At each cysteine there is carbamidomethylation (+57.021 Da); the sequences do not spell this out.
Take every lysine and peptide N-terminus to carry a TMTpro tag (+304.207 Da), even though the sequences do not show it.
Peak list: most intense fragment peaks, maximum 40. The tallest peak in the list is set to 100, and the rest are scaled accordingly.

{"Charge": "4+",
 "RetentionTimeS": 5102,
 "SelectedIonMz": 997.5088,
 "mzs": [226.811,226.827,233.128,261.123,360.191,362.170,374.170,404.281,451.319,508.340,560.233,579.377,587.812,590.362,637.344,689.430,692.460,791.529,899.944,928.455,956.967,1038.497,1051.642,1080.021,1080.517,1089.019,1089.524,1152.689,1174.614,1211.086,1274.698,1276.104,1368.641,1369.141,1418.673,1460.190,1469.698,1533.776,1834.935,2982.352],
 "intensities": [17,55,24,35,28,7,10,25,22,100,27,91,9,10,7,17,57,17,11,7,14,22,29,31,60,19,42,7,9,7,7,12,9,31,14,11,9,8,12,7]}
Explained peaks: y1 +K at 451.319, y2 +G at 508.340, y3 +A at 579.377, y4 +I at 692.460, y5 +V at 791.529, y7 +PY at 1051.642, y8 +T at 1152.689, b1 +V at 404.281, b2 +W at 590.362, b3 +V at 689.430, b7 at 1174.614, b10 +VME at 1533.776, b12^2 +HQ at 899.944, b13^2 +G at 928.455, b14^2 +G at 956.967, b15^2 +Y at 1038.497, b16^2 +T at 1089.019, b18^2 +PF at 1211.086, b21^2 +EAD at 1368.641, b16-H2O^2 at 1080.021, b16-NH3^2 at 1080.517, b23-NH3^2 at 1460.190, int(PY-CO) at 233.128, int(PY) at 261.123, int(PYV) at 360.191, int(YTP) at 362.170, int(PFE) at 374.170, int(PFEAD) at 560.233, b16^2 iso1 at 1089.524
Possible identities:
  VWVNNQEVMEHQGGYTPFEADVTPYVIAGK, probability 99%
Modified residues: only the fixed ones
Error: -2.7 ppm
Cleavages seen: 19 of 29
Observed mass: 3986.006 Da

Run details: The digesting enzyme was trypsin. MS used: Orbitrap Fusion Lumos.